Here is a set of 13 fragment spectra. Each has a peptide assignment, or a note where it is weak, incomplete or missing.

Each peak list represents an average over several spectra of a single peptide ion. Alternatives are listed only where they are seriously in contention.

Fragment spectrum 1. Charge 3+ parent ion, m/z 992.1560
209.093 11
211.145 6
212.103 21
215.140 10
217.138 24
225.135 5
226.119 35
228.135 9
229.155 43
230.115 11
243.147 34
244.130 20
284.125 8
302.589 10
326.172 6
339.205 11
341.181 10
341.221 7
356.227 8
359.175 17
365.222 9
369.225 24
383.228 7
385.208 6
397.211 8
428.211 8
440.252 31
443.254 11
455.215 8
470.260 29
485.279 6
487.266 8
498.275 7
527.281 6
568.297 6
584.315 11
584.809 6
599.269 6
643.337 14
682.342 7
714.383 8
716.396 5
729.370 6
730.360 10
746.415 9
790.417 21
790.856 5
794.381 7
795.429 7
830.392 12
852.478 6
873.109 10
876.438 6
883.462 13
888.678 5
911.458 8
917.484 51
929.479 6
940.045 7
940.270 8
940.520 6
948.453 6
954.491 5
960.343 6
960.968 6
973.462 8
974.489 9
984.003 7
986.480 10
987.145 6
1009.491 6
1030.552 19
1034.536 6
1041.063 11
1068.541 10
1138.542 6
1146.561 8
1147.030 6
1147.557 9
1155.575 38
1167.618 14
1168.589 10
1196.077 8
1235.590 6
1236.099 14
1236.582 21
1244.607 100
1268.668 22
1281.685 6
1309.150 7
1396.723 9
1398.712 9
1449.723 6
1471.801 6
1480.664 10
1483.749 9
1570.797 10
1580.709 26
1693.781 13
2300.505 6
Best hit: RNSTLSALM[Oxidation]PSETSSQISNATNGIEPPR
P(correct): 90%
Peak identities:
- 230.115: b4++
- 243.147: a2+
- 326.172: y6-NH3++
- 369.225: y3+
- 397.211: int. GIEP
- 498.275: y4+
- 643.337: b12-H2O++
- 730.360: b7+
- 873.109: y25+++
- 883.462: y8+
- 954.491: y9+
- 973.462: b9-NH3+
- 984.003: y19-H2O++
- 986.480: p-NH3+++
- 1068.541: y10+
- 1138.542: y11-NH3+
- 1155.575: y11+
- 1268.668: y12+
- 1309.150: y25++
- 1396.723: y13+
- 1483.749: y14+
- 1570.797: y15+

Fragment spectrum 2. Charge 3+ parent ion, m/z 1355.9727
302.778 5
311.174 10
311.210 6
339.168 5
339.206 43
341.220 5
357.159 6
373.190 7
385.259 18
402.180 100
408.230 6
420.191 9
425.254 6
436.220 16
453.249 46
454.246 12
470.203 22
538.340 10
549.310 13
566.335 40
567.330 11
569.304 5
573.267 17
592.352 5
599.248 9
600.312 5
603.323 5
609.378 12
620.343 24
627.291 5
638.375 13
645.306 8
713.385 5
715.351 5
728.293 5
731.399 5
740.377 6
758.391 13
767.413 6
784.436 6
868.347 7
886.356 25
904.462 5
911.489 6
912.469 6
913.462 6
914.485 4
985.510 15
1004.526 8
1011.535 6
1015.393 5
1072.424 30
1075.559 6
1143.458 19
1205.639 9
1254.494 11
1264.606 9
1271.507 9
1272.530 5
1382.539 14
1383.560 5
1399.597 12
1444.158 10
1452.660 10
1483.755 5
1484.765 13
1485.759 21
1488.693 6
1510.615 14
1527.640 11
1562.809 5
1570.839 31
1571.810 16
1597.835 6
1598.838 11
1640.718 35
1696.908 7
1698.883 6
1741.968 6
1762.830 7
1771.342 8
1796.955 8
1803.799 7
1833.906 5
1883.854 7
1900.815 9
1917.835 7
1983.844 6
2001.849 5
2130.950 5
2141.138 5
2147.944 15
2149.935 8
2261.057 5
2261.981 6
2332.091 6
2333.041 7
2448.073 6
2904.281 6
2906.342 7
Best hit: RGTFPQLNLAPVNFDALFM[Oxidation]NYLQQQAGEGTEEHQDA
P(correct): 90%
Peak identities:
- 311.174: int. PVN
- 339.206: int. PQL
- 341.220: int. LNL
- 373.190: int. FPQ
- 453.249: int. PQLN
- 454.246: int. PQLN iso1
- 470.203: y4+
- 566.335: int. PQLNL
- 567.330: int. PQLNL iso1
- 573.267: int. PVNFD
- 599.248: y5+
- 728.293: y6+
- 868.347: y8-H2O+
- 886.356: y8+
- 914.485: b8+
- 1015.393: y9+
- 1072.424: y10+
- 1143.458: y11+
- 1254.494: y12-NH3+
- 1271.507: y12+
- 1272.530: y12+ iso1
- 1382.539: y13-NH3+
- 1383.560: y13-NH3+ iso1
- 1399.597: y13+
- 1510.615: y14-NH3+
- 1527.640: y14+
- 1640.718: y15+
- 1803.799: y16+
- 1900.815: y17-NH3+
- 1917.835: y17+
- 2147.944: y19-CH4SO+
- 2332.091: y21-CH4SO+

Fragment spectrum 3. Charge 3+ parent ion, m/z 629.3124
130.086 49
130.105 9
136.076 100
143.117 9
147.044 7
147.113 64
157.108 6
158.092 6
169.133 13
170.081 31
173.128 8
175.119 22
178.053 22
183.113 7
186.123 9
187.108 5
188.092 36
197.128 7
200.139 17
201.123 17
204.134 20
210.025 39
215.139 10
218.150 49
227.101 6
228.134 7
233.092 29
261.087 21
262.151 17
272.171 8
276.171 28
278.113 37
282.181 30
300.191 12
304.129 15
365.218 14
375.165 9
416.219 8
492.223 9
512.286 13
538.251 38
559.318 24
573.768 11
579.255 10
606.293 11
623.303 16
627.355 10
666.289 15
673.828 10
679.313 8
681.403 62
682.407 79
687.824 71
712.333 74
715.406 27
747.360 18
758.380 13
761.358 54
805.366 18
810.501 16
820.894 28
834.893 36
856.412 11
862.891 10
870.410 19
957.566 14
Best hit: RVTC[Carbamidomethyl]SAREDAVEFFAK
P(correct): 99%
Peak identities:
- 130.086: y1-NH3+
- 147.113: y1+
- 183.113: y3++
- 200.139: y2-H2O+
- 201.123: y2-NH3+
- 218.150: y2+
- 365.218: y3+
- 416.219: b7++
- 512.286: y4+
- 538.251: b9++
- 573.768: b10++
- 623.303: b11++
- 679.313: b12-NH3++
- 687.824: b12++
- 761.358: b13++
- 834.893: b14++
- 856.412: y15-H2O++
- 870.410: b15++

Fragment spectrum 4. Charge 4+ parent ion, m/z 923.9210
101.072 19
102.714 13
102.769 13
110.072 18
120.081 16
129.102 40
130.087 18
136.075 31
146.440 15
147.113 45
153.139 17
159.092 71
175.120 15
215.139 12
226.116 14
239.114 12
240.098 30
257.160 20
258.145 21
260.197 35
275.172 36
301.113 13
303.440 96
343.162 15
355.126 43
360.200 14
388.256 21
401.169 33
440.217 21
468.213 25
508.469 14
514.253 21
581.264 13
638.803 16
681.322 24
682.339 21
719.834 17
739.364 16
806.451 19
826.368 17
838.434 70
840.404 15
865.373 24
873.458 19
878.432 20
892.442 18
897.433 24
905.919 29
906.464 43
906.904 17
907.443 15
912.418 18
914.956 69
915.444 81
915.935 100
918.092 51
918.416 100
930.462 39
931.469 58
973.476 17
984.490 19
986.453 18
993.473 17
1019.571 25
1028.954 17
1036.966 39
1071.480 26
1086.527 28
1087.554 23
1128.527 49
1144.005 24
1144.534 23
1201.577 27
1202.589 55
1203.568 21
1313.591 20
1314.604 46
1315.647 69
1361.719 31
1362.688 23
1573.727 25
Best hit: SDTADLYRQQDLN[Deamidated]VTLEHDYWGSSGTGGYSDLK
P(correct): 98%
Peak identities:
- 101.072: imm. Q
- 110.072: imm. H
- 129.102: y1-H2O+
- 130.087: y1-NH3+
- 136.075: imm. Y
- 147.113: y1+
- 159.092: imm. W
- 260.197: y2+
- 440.217: y9-H2O++
- 581.264: b10-NH3++
- 682.339: y6+
- 739.364: y7+
- 840.404: y8+
- 865.373: y16++
- 897.433: y9+
- 973.476: b17-H2O++
- 984.490: y10+
- 986.453: y18++
- 1036.966: y19++
- 1071.480: y11+
- 1086.527: y20++
- 1128.527: y12+
- 1144.005: y21++
- 1202.589: y32+++
- 1313.591: y24-NH3++
- 1314.604: y13+

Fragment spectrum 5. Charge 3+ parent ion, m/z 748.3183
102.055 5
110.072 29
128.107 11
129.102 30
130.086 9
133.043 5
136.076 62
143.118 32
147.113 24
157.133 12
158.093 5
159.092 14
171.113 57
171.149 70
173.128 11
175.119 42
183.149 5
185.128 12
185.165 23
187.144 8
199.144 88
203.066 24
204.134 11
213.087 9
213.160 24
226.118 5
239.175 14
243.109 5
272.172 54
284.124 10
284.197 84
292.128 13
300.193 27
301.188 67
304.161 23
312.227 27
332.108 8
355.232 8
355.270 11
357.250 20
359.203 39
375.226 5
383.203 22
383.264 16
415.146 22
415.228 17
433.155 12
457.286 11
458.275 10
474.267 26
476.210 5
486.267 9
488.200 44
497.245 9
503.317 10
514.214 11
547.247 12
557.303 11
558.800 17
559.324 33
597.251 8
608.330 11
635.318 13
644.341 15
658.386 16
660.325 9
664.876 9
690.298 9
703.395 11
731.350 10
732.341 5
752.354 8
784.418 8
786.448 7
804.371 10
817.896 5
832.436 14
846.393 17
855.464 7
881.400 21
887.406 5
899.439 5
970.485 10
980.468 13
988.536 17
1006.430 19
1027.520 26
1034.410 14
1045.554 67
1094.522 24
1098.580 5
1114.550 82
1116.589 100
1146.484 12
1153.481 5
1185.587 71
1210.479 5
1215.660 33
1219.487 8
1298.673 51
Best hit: SDETVSLYQN[Deamidated]ADDC[Carbamidomethyl]SAANPGK
P(correct): 98%
Peak identities:
- 102.055: imm. E
- 129.102: y1-H2O+
- 130.086: y1-NH3+
- 133.043: imm. C(cam)
- 136.076: imm. Y
- 147.113: y1+
- 203.066: b2+
- 204.134: y2+
- 301.188: y3+
- 332.108: b3+
- 415.146: b4-H2O+
- 415.228: y4+
- 433.155: b4+
- 486.267: y5+
- 514.214: b5-H2O+
- 557.303: y6+
- 644.341: y7+
- 732.341: b7+
- 804.371: y8+
- 1006.430: b9-NH3+
- 1034.410: y10+

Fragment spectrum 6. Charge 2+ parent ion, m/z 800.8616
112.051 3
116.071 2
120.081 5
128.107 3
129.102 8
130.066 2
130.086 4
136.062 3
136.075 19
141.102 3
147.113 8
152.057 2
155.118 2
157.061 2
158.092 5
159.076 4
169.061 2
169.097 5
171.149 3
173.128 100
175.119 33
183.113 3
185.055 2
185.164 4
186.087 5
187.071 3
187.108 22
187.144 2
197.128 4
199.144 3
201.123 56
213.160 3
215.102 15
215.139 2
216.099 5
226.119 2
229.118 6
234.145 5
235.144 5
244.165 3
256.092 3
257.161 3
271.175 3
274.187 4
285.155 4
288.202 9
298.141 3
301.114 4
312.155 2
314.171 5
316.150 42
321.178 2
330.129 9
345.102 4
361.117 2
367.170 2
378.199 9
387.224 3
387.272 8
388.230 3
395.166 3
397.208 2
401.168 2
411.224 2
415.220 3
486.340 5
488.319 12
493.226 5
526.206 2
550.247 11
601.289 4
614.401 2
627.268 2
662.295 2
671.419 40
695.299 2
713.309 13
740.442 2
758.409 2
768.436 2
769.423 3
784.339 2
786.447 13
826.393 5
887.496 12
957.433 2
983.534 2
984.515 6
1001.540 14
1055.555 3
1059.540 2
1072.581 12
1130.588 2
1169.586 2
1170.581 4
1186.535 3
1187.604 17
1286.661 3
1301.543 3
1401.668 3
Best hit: SLVDN[Deamidated]NMIYGDGSSK
P(correct): 50%
Other candidates: SLVDNN[Deamidated]MIYGDGSSK (50%)
Peak identities for the leading candidate:
- 129.102: y1-H2O+
- 130.086: y1-NH3+
- 136.075: imm. Y
- 147.113: y1+
- 173.128: a2+
- 183.113: b2-H2O+
- 201.123: b2+
- 234.145: y2+
- 321.178: y3+
- 330.129: int. VDN[Deamidated]
- 345.102: int. DN[Deamidated]N
- 361.117: int. N[Deamidated]NM
- 378.199: y4+
- 387.224: a4+
- 397.208: b4-H2O+
- 415.220: b4+
- 493.226: y5+
- 550.247: y6+
- 627.268: b6-NH3+
- 695.299: y7-H2O+
- 713.309: y7+
- 826.393: y8+
- 957.433: y9+
- 1301.543: y12+

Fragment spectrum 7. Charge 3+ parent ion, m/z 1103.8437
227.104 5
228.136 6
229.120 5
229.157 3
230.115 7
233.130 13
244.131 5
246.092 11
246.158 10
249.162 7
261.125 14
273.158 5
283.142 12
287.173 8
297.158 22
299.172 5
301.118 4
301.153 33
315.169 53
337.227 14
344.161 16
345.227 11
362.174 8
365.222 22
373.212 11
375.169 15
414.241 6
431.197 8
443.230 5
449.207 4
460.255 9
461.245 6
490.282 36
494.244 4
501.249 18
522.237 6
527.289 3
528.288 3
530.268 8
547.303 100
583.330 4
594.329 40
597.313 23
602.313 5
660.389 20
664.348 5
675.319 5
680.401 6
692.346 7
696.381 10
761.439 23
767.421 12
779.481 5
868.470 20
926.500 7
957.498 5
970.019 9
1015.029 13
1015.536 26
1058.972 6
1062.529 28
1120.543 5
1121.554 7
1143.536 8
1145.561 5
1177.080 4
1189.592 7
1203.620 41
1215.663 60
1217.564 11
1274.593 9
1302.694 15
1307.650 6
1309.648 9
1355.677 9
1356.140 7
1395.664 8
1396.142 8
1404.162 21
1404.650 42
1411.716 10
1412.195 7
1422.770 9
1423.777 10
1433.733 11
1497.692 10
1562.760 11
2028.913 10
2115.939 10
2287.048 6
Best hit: SIWPYNFGLSC[Carbamidomethyl]C[Carbamidomethyl]YVEMVTSFTAVHDVAR
P(correct): 90%
Peak identities:
- 246.158: y2+
- 345.227: y3+
- 375.169: int. PYN
- 443.230: y4-NH3+
- 460.255: y4+
- 522.237: int. PYNF
- 597.313: y5+
- 602.313: y11++
- 692.346: int. PYNFGL
- 696.381: y6+
- 767.421: y7+
- 868.470: y8+
- 1015.536: y9+
- 1203.620: y11+
- 1302.694: y12+
- 1404.650: y24-H2O++
- 1433.733: y13+
- 1562.760: y14+

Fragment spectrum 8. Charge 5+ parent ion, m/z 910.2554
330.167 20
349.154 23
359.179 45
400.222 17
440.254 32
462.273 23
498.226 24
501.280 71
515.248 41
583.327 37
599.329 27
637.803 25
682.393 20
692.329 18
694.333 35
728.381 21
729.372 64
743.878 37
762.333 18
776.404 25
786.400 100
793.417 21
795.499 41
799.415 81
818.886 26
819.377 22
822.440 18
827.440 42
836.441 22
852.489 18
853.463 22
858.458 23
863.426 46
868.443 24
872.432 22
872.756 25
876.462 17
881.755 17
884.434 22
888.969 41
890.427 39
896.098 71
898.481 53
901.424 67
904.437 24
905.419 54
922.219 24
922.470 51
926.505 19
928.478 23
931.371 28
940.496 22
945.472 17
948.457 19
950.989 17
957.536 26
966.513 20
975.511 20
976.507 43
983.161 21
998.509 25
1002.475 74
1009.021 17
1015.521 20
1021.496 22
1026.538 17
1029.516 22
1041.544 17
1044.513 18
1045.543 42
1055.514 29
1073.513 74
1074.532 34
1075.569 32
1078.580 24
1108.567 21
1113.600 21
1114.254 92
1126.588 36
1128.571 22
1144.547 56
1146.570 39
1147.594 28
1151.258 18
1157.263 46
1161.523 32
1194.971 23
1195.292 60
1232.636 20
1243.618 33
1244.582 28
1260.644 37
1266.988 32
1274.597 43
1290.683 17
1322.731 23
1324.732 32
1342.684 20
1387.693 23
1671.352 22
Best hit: SELN[Deamidated]AYASQIEPALLIADRQHALFSGDDFLNTFVAEHSSIR
P(correct): 70%
Other candidates: SELNAYASQIEPALLIADRQHALFSGDDFLN[Deamidated]TFVAEHSSIR (10%); another sequence or form (20%)
Peak identities for the leading candidate:
- 330.167: b3+
- 400.222: int. ASQI
- 462.273: y4+
- 498.226: b5-H2O+
- 599.329: y5+
- 728.381: y6+
- 799.415: y7+
- 819.377: b8-H2O+
- 898.481: y8+
- 904.437: y16++
- 1021.496: y18++
- 1045.543: y9+
- 1114.254: y30+++
- 1128.571: y10-H2O+
- 1157.263: y31+++
- 1194.971: y32+++
- 1195.292: y32+++ iso1
- 1243.618: y11-NH3+
- 1260.644: y11+

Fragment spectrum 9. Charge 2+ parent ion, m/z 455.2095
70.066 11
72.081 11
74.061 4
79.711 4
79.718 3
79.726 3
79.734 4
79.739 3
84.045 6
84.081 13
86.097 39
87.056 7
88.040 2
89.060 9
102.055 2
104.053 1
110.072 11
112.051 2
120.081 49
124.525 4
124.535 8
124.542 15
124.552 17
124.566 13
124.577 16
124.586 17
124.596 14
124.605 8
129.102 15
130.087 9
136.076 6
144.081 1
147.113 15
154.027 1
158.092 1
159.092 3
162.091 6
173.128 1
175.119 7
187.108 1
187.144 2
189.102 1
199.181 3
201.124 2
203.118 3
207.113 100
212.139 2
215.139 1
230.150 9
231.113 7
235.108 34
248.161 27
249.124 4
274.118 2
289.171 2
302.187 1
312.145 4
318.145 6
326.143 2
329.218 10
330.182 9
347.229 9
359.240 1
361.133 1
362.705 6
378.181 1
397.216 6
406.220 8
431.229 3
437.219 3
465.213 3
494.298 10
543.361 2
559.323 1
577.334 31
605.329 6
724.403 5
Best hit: SFT[Phospho]FVTK
P(correct): 99%
Peak identities:
- 72.081: imm. V
- 74.061: imm. T
- 84.081: imm. K-NH3
- 120.081: imm. F
- 129.102: y1-H2O+
- 130.087: y1-NH3+
- 147.113: y1+
- 173.128: int. VT-CO
- 201.124: int. VT
- 207.113: a2+
- 230.150: y2-H2O+
- 235.108: b2+
- 248.161: y2+
- 289.171: y5-H3PO4++
- 318.145: b3-H3PO4+
- 329.218: y3-H2O+
- 347.229: y3+
- 362.705: y6-H3PO4++
- 406.220: p-H3PO4++
- 465.213: b4-H3PO4+
- 494.298: y4+
- 577.334: y5-H3PO4+
- 724.403: y6-H3PO4+

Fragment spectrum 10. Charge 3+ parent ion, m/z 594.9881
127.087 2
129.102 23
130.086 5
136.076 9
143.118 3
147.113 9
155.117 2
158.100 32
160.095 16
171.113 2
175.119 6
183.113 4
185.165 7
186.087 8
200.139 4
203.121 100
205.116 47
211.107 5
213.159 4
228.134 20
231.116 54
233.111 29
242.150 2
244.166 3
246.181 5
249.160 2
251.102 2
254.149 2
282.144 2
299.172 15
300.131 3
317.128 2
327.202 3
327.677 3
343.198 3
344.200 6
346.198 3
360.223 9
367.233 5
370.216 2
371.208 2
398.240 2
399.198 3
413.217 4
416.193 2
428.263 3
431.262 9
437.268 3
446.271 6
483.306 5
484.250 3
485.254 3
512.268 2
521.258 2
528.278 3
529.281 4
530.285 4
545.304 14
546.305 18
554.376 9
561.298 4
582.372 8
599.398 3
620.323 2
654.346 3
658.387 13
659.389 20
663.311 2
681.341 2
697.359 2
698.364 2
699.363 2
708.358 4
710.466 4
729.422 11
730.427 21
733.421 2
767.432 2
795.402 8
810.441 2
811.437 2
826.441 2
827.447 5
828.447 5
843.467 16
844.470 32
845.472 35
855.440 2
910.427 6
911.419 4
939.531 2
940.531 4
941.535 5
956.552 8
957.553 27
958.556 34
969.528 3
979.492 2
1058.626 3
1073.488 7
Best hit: RLVNVKYDSFDSALR
P(correct): 90%
Peak identities:
- 127.087: b2-NH3++
- 136.076: imm. Y
- 175.119: y1+
- 428.263: y4-H2O+
- 437.268: b7++
- 446.271: y4+
- 483.306: b4+
- 554.376: a5+
- 561.298: y5+
- 582.372: b5+
- 710.466: b6+
- 795.402: y7+
- 910.427: y8+
- 911.419: y8+ iso1
- 1073.488: y9+

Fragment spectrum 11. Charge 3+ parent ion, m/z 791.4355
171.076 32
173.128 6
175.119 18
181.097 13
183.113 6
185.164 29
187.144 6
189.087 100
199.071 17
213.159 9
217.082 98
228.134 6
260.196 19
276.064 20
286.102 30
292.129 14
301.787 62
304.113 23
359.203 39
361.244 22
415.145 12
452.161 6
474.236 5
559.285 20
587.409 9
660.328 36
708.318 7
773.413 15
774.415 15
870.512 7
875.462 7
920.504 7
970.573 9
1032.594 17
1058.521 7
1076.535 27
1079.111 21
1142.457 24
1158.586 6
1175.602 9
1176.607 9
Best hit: SESESLIERPLVTTNELLTLK
P(correct): 90%
Peak identities:
- 185.164: int. LV-CO
- 189.087: a2+
- 199.071: b2-H2O+
- 213.159: int. LV
- 217.082: b2+
- 260.196: y2+
- 286.102: b3-H2O+
- 304.113: b3+
- 361.244: y3+
- 415.145: b4-H2O+
- 587.409: y5+
- 870.512: y15++
- 970.573: y17++
- 1032.594: y9+

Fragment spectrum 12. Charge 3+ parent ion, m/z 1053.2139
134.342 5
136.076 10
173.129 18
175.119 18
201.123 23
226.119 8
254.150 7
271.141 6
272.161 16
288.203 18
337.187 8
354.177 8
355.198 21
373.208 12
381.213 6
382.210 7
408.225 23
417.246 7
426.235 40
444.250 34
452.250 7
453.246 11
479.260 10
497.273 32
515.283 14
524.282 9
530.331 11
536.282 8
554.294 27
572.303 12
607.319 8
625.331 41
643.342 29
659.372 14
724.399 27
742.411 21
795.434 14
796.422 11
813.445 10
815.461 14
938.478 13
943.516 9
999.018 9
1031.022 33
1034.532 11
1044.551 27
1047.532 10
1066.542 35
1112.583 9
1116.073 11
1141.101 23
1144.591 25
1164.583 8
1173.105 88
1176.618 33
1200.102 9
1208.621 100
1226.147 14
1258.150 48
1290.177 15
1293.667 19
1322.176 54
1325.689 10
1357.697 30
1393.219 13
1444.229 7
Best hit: SLATAAGAVAGGVAGQGVQSAM[Oxidation]NKTQGVELEIR
P(correct): 99%
Peak identities:
- 173.129: a2+
- 175.119: y1+
- 201.123: b2+
- 254.150: b3-H2O+
- 271.141: int. AAGA
- 272.161: b3+
- 288.203: y2+
- 355.198: b4-H2O+
- 373.208: b4+
- 417.246: y3+
- 426.235: b5-H2O+
- 444.250: b5+
- 497.273: b6-H2O+
- 515.283: b6+
- 530.331: y4+
- 554.294: b7-H2O+
- 572.303: b7+
- 625.331: b8-H2O+
- 643.342: b8+
- 659.372: y5+
- 724.399: b9-H2O+
- 742.411: b9+
- 795.434: b10-H2O+
- 813.445: b10+
- 815.461: y7+
- 938.478: y17++
- 943.516: y8+
- 999.018: y19-CH4SO++
- 1031.022: y19++
- 1034.532: y20-CH4SO++
- 1047.532: p-NH3+++
- 1066.542: y20++
- 1112.583: y22-CH4SO++
- 1116.073: y21++
- 1141.101: y23-CH4SO++
- 1144.591: y22++
- 1164.583: y23-NH3++
- 1173.105: y23++
- 1176.618: y24-CH4SO++
- 1200.102: y24-NH3++
- 1208.621: y24++
- 1226.147: y25-CH4SO++
- 1258.150: y25++
- 1290.177: y27-CH4SO++
- 1293.667: y26++
- 1322.176: y27++
- 1325.689: y28-CH4SO++
- 1357.697: y28++
- 1393.219: y29++

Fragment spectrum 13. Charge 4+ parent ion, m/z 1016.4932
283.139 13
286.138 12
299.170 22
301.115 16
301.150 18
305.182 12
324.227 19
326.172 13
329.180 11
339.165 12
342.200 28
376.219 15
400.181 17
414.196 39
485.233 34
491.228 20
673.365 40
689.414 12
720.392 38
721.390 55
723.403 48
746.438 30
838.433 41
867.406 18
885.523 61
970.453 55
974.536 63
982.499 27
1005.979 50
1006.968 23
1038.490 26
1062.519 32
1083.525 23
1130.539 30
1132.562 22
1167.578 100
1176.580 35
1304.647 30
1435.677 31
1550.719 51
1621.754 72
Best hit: SALMFN[Deamidated]LQEPYFTWPLIAADGGYAFKYEN[Deamidated]GKYDIK
P(correct): 60%
Other candidates: another sequence or form (40%)
Peak identities:
- 301.115: int. ADGG
- 301.150: int. N[Deamidated]GK
- 324.227: int. PLI
- 723.403: y6+
- 838.433: y7+
- 970.453: y17++
- 1005.979: y18++
- 1062.519: y19++
- 1130.539: y9+
- 1167.578: y21++

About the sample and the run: The sample under study is from Escherichia coli. Acquired with HCD fragmentation.